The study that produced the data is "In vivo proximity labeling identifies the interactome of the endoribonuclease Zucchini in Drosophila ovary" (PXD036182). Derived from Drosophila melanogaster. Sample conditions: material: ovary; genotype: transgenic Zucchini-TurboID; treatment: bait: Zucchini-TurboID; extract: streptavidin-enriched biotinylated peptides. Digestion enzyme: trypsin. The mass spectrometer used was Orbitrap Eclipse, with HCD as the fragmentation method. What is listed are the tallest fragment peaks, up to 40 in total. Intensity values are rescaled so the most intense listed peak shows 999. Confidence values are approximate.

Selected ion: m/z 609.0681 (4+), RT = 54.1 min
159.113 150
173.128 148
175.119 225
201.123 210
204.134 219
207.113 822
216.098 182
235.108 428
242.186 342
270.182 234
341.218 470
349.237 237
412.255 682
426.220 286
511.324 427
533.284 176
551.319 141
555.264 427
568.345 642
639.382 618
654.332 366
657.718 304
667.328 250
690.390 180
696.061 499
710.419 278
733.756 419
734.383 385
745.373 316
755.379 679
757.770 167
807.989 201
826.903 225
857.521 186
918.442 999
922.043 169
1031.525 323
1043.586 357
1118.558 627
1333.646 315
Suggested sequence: [Carbamidomethyl]-VLAAVGAAAYGVSQSLYTVEGGHR
Posterior probability: 75%
Measured neutral mass: 2432.243 Da
Identified fragments:
159.113 150 unassigned
173.128 148 internal SL-CO
175.119 225 y1
201.123 210 internal SL
204.134 219 unassigned
207.113 822 internal AY-CO
216.098 182 internal SQ
235.108 428 internal AY
242.186 342 a2
270.182 234 b2
341.218 470 b3
349.237 237 unassigned
412.255 682 b4
426.220 286 y4
511.324 427 b5
533.284 176 unassigned
551.319 141 unassigned
555.264 427 y5
568.345 642 b6
639.382 618 b7
654.332 366 y6
657.718 304 unassigned
667.328 250 y12^2+
690.390 180 unassigned
696.061 499 unassigned
710.419 278 b8
733.756 419 unassigned
734.383 385 unassigned
745.373 316 y14^2+
755.379 679 y7
757.770 167 unassigned
807.989 201 unassigned
826.903 225 y15^2+
857.521 186 unassigned
918.442 999 y8
922.043 169 unassigned
1031.525 323 y9
1043.586 357 unassigned
1118.558 627 y10
1333.646 315 y12